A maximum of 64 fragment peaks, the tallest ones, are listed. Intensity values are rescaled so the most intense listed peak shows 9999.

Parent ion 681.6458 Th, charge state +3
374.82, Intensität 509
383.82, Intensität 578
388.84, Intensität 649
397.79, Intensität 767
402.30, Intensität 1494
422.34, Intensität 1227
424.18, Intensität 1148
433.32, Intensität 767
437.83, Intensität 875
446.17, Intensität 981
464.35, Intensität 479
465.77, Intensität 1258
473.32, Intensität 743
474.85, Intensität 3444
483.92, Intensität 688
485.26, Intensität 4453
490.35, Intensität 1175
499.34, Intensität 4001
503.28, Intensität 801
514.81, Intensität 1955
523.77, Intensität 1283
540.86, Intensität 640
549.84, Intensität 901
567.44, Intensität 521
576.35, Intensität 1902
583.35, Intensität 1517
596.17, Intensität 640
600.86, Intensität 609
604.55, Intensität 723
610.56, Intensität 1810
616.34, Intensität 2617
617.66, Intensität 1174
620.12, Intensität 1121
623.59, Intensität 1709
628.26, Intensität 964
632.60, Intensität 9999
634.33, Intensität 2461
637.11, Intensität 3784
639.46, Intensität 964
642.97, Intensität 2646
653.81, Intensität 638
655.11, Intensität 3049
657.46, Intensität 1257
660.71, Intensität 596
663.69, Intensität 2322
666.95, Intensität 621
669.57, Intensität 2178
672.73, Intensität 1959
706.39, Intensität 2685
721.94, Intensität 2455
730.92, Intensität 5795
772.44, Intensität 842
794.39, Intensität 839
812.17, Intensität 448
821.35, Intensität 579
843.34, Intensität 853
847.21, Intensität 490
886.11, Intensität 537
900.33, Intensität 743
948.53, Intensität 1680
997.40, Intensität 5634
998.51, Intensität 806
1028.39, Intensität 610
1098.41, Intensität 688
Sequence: (+229.16)-GDT(+79.97)PGHATPGHGGATSSAR [highly likely]
Modified residues: a TMT 6/10/11-plex tag on the N-terminus and phosphorylation on T3
Chemical formula: C77[13C]4H129N27[15N]O32P
Protein: Splicing factor 3B subunit 1 (SF3B1, O75533)
Residues: 271-289
Observed mass: 2041.916 Da
Order not shown by the fragments: G1-D2, P4-G5, G13-R19
Peak annotations:
374.82, Intensität 509 unassigned
383.82, Intensität 578 unassigned
388.84, Intensität 649 b6-H3PO4++
397.79, Intensität 767 unassigned
402.30, Intensität 1494 b2
422.34, Intensität 1227 y9++
424.18, Intensität 1148 b7-H3PO4++
433.32, Intensität 767 unassigned
437.83, Intensität 875 b6++
446.17, Intensität 981 unassigned
464.35, Intensität 479 unassigned
465.77, Intensität 1258 b12+++
473.32, Intensität 743 b7++
474.85, Intensität 3444 b8-H3PO4++
483.92, Intensität 688 unassigned
485.26, Intensität 4453 b3-H3PO4
490.35, Intensität 1175 unassigned
499.34, Intensität 4001 y11++
503.28, Intensität 801 y5-H2O
514.81, Intensität 1955 unassigned
523.77, Intensität 1283 b8++ or b9-H3PO4++
540.86, Intensität 640 y12-H2O++
549.84, Intensität 901 y12++
567.44, Intensität 521 unassigned
576.35, Intensität 1902 unassigned
583.35, Intensität 1517 b3
596.17, Intensität 640 unassigned
600.86, Intensität 609 b10++
604.55, Intensität 723 unassigned
610.56, Intensität 1810 unassigned
616.34, Intensität 2617 unassigned
617.66, Intensität 1174 unassigned
620.12, Intensität 1121 unassigned
623.59, Intensität 1709 unassigned
628.26, Intensität 964 unassigned
632.60, Intensität 9999 unassigned
634.33, Intensität 2461 unassigned
637.11, Intensität 3784 unassigned
639.46, Intensität 964 b5-H3PO4
642.97, Intensität 2646 unassigned
653.81, Intensität 638 y14++
655.11, Intensität 3049 unassigned
657.46, Intensität 1257 unassigned
660.71, Intensität 596 unassigned
663.69, Intensität 2322 unassigned
666.95, Intensität 621 unassigned
669.57, Intensität 2178 b11++
672.73, Intensität 1959 unassigned
706.39, Intensität 2685 y8
721.94, Intensität 2455 unassigned
730.92, Intensität 5795 y16++
772.44, Intensität 842 y17-H3PO4++
794.39, Intensität 839 unassigned
812.17, Intensität 448 unassigned
821.35, Intensität 579 y17++
843.34, Intensität 853 y9
847.21, Intensität 490 unassigned
886.11, Intensität 537 b18-H3PO4++
900.33, Intensität 743 y10
948.53, Intensität 1680 b8-H3PO4
997.40, Intensität 5634 y11
998.51, Intensität 806 y11 isotope
1028.39, Intensität 610 unassigned
1098.41, Intensität 688 y12

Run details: Sample species: Homo sapiens. Conditions of this sample: strain: HEK293T; material: cells; extract: phosphopeptide enrichment (Fe-NTA); fraction: 5. Digestion was done with trypsin. Acquisition: CID on Orbitrap Fusion Lumos. Low-resolution MS/MS; allow 0.5 m/z on fragment masses.